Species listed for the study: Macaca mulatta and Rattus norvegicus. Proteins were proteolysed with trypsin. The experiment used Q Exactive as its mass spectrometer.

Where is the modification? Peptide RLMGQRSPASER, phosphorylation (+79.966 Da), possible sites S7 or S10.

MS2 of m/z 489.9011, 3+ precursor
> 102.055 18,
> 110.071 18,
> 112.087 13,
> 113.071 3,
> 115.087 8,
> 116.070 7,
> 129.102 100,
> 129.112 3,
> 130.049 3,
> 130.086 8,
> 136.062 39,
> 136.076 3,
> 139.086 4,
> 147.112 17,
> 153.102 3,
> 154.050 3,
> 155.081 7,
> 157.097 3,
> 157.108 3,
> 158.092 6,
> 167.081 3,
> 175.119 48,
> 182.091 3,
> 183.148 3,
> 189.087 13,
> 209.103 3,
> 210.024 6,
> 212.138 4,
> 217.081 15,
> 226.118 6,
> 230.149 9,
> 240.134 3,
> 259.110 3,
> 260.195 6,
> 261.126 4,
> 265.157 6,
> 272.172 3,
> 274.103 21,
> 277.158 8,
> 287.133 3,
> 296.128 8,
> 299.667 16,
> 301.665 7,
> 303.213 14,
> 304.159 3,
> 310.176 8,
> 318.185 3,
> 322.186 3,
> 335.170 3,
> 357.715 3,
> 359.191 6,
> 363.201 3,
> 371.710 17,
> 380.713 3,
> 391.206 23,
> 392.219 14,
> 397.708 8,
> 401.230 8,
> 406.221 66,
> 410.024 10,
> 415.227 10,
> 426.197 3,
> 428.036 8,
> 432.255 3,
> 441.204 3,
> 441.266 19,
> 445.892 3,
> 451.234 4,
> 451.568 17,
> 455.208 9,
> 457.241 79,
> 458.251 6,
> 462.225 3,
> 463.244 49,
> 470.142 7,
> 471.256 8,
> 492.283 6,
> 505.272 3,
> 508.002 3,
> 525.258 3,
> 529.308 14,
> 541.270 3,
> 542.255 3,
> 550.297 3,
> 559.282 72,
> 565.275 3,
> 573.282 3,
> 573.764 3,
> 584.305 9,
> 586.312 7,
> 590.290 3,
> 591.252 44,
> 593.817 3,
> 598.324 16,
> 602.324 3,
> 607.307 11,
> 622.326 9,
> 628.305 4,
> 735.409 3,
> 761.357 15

It is S7, and not S10, that fits b(7)++ at 455.208, y(4) at 462.225 and y(5) at 559.282. Position of the modification: S7. Written out: RLMGQRS(+79.97)PASER.

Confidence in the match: secure
Ion assignments: 457.241 -> precursor-H3PO4+++, 559.282 -> y(5), 406.221 -> b(7)-H3PO4++, 175.119 -> y(1), 102.055 -> immonium E, 371.710 -> b(6)++, 112.087 -> immonium R-NH3, 607.307 -> y(11)-H3PO4++, 455.208 -> b(7)++, 401.230 -> b(3), 586.312 -> b(5), 458.251 -> b(4), 158.092 -> y(1)-NH3, 628.305 -> y(6)-H3PO4, 363.201 -> b(6)-NH3++, 541.270 -> y(5)-H2O, 129.112 -> a(1), 462.225 -> y(4), 304.159 -> y(2), 287.133 -> y(2)-NH3, 573.764 -> b(10)-H2O++, 542.255 -> y(5)-NH3, 157.108 -> y(1)-H2O